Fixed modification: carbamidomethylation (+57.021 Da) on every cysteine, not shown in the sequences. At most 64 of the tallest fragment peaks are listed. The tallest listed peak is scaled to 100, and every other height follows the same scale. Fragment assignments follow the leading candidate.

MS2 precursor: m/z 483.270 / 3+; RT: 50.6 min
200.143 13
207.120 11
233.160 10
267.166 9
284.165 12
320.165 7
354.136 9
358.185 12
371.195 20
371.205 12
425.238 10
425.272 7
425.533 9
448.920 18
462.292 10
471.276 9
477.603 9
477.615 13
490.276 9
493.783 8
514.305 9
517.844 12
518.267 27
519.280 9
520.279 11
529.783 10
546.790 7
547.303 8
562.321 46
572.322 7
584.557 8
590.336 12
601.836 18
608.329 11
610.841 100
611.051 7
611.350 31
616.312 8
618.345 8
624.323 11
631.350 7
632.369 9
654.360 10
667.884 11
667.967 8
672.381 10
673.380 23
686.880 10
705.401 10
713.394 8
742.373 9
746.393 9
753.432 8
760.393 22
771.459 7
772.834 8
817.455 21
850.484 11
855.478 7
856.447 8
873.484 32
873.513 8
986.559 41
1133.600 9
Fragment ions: 284.165 [y2] | 371.205 [y3] | 518.267 [y4] | 631.350 [y5] | 760.393 [y6] | 873.484 [y7] | 986.559 [y8] | 493.783 [y8^2] | 562.321 [y9^2] | 610.841 [y10^2] | 817.455 [b7] | 742.373 [y6-18] | 855.478 [y7-18] | 856.447 [y7-17] | 601.836 [y10-18^2] | 200.143 [a2] | 477.603 [p-17^3]
First choice: NIPHILEIFSHK
Estimated probability: 0.99
Modified residues: none | Elemental formula: C68H106N18O17 | Bonds covered: 9 of 11 | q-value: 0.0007 | Protein match: GTP-binding protein (NEF87_002478, A0ABY6HRQ2) | Residues: 91-102 | Taxon: Candidatus Lokiarchaeum

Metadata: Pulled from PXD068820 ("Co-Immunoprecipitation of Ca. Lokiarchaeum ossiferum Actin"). This sample is of Candidatus Lokiarchaeum ossiferum origin. Experimental condition: material: formaldehyde-crosslinked cell lysate; treatment: anti-Lokiactin antibody pull-down; extract: immunoprecipitation, on-bead digest. Digest: trypsin. The experiment used timsTOF HT as its mass spectrometer.